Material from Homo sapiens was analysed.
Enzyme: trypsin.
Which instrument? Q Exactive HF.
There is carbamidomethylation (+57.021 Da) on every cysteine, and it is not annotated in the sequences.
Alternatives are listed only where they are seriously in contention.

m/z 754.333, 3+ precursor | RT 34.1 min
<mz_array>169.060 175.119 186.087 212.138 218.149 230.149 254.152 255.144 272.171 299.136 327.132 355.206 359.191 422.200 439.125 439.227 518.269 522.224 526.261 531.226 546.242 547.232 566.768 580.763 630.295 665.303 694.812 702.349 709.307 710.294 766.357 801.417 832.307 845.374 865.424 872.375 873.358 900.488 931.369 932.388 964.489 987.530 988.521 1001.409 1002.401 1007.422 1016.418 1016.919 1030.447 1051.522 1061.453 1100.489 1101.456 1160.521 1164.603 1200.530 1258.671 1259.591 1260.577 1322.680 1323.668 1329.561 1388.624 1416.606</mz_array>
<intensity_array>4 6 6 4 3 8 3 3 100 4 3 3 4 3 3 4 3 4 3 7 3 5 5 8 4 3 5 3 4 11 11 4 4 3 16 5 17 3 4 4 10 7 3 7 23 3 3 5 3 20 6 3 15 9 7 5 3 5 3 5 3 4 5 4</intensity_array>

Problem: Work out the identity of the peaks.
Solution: {"y2": 272.171, "y7": 1002.401, "y6": 873.358, "y8": 1101.456, "y5": 710.294, "b10": 1160.521, "b10(2+)": 580.763, "b2": 230.149, "b9(2+)": 531.226, "y1": 175.119, "b9": 1061.453, "y4": 547.232, "b11": 1259.591, "y16(2+)+i": 1016.919, "b12": 1388.624, "b12(2+)": 694.812, "y9": 1200.530, "b2-H2O": 212.138, "y11": 1416.606, "b3": 359.191, "b11(2+)": 630.295, "y10": 1329.561, "int. YY-CO": 299.136, "b9-H2O(2+)": 522.224, "b7": 845.374, "y2-NH3": 255.144, "y10(2+)": 665.303, "int. YCN(deam)": 439.125, "y16(2+)": 1016.418, "int. YY": 327.132, "y16-H2O(2+)": 1007.422}

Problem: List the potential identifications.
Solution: TKEEYGHSEVVEYYCN(deam)PR - 99%

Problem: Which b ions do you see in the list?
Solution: b2, b3, b7, b9, b10, b11 and b12.

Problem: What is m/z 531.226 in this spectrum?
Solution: The ion b9(2+) gives the peak at m/z 531.226; it corresponds to the first 9 residues (TKEEYGHSE), charge 2+.

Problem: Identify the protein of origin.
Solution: Complement factor H (CFH, P08603), residues 645 to 662.